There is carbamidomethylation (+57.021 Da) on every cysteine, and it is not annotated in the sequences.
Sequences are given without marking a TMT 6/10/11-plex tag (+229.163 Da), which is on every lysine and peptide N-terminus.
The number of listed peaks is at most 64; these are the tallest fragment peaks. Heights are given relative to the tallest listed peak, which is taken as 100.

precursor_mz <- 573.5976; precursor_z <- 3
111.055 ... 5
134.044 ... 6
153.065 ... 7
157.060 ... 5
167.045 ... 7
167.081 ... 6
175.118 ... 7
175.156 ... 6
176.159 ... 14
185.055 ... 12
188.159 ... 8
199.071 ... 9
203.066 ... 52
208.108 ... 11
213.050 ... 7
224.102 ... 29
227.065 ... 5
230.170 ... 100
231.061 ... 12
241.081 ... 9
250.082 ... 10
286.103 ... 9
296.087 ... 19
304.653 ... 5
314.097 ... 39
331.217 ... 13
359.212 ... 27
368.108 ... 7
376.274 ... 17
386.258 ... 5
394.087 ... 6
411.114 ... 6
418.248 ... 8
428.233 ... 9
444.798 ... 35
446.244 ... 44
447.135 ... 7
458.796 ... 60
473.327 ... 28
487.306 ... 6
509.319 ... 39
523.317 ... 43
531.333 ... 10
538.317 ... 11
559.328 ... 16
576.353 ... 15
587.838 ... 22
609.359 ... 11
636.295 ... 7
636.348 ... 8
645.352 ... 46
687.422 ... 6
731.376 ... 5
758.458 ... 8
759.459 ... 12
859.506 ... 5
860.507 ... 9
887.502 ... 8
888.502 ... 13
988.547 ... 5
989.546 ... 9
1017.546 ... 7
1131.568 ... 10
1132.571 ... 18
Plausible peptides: {"ESLKEEDES[Phospho]D": 0.99}
Modifications: phosphorylation on S9
Molecular formula: C62[13C]8H114N13[15N]2O32P
Calculated monoisotopic mass: 1717.7701 Da
Fragment matches: y1 (134.044) | b1 (359.212) | b2 (446.244) | b3 (559.328) | b4++ (458.796) | b5++ (523.317) | b6++ (587.838) | b7++ (645.352) | y2-H3PO4 (203.066) | y4-H3PO4 (447.135) | b2-H2O (428.233) | b7-H2O++ (636.348) | a1 (331.217) | a2 (418.248) | a3 (531.333) | int(SLKE) (687.422) | int(KEED) (731.376) | whole tag (230.170)

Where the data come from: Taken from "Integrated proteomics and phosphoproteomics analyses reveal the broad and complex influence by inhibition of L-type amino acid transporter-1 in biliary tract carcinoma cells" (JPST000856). The sample analysed here came from Homo sapiens. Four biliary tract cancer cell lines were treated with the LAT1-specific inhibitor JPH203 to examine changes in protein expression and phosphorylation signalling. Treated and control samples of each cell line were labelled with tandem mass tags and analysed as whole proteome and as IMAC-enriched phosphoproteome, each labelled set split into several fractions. Sample details: strain: KKU-213; material: biliary tract cancer cells; extract: IMAC phosphopeptide enrichment. Digest: trypsin. The mass spectrometer used for acquisition was Q Exactive.